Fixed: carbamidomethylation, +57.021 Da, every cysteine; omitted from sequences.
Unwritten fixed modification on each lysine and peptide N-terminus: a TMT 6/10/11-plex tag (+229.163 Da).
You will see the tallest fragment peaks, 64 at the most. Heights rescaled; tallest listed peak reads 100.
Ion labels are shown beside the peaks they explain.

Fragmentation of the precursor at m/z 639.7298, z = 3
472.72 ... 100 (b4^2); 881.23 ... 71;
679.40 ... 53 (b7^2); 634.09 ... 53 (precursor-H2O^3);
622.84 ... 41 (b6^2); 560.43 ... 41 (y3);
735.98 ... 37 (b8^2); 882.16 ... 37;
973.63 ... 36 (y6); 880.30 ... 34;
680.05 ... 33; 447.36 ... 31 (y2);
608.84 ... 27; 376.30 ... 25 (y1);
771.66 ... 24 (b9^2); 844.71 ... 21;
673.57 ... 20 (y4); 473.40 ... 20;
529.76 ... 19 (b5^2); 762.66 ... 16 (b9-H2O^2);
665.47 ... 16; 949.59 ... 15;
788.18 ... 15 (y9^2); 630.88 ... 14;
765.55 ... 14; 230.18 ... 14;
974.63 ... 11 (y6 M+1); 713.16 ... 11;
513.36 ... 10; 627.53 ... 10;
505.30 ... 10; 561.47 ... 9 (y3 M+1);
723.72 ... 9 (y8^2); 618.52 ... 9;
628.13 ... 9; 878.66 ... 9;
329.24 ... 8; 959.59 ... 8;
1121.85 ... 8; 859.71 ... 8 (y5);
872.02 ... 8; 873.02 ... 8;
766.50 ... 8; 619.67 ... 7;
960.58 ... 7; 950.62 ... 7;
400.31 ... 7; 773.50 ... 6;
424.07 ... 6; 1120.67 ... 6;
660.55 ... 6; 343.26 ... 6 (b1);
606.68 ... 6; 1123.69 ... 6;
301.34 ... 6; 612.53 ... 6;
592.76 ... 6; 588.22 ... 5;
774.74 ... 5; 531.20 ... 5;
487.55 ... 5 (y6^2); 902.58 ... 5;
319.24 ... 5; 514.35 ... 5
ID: LEKDNWLLAK (0.99)
Mods: only the fixed ones; Theoretical neutral mass: 1916.1704 Da; Precursor mass error: -1.5 ppm; Share of listed intensity explained: 51%; Bond coverage: 8 of 9; Measured neutral mass: 1916.168 Da; Residues the ladder does not order: K3-D4

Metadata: The sample is from Homo sapiens. Cleaved with trypsin. Fragmentation was carried out by CID, with Orbitrap Fusion Lumos as the instrument. The fragment scans are low resolution (about ±0.5 m/z).